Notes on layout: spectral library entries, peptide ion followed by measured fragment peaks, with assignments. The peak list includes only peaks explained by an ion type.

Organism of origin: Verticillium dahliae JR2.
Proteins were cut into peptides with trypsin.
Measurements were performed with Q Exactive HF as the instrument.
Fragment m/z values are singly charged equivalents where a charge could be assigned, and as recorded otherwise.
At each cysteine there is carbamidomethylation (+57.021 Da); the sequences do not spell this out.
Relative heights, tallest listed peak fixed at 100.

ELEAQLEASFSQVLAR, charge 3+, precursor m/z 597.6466
(175.119) 27 [y1]
(183.076) 5 [internal EA-H2O]
(200.102) 16 [internal AQ]
(201.087) 12 [internal EA]
(207.113) 17 [internal SF-CO]
(215.139) 41 [a2]
(216.097) 15 [internal SQ]
(225.124) 28 [b2-H2O]
(235.107) 11 [internal SF]
(243.134) 29 [b2]
(246.156) 29 [y2]
(311.134) 12 [internal EAQ-H2O]
(314.170) 7 [internal LEA]
(329.145) 12 [internal EAQ]
(342.213) 5 [y3-NH3]
(354.166) 42 [b3-H2O]
(359.240) 49 [y3]
(372.176) 6 [b3]
(425.204) 19 [b4-H2O]
(458.307) 57 [y4]
(553.258) 19 [b5-H2O]
(569.340) 5 [y5-NH3]
(571.270) 16 [b5]
(586.370) 45 [y5]
(656.367) 9 [y6-NH3]
(666.343) 10 [b6-H2O]
(673.400) 100 [y6]
(684.352) 14 [b6]
(820.468) 47 [y7]
(907.495) 37 [y8]
(978.536) 41 [y9]
Estimated probability: 99%

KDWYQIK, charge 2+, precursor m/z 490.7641
(84.045) 12 [imm Q-NH3]
(84.081) 100 [imm K-NH3]
(86.097) 35 [imm L/I]
(101.071) 11 [imm Q]
(101.108) 4 [a1]
(129.102) 71 [y1-H2O]
(130.086) 21 [y1-NH3]
(136.076) 9 [imm Y]
(147.113) 31 [y1]
(226.119) 9 [b2-H2O]
(227.101) 4 [b2-NH3]
(244.129) 5 [b2]
(260.197) 9 [y2]
(370.244) 4 [y3-H2O]
(371.230) 5 [y3-NH3]
(478.205) 4 [internal WYQ]
(551.318) 10 [y4]
(737.391) 14 [y5]
(852.428) 15 [y6]
Estimated probability: 99%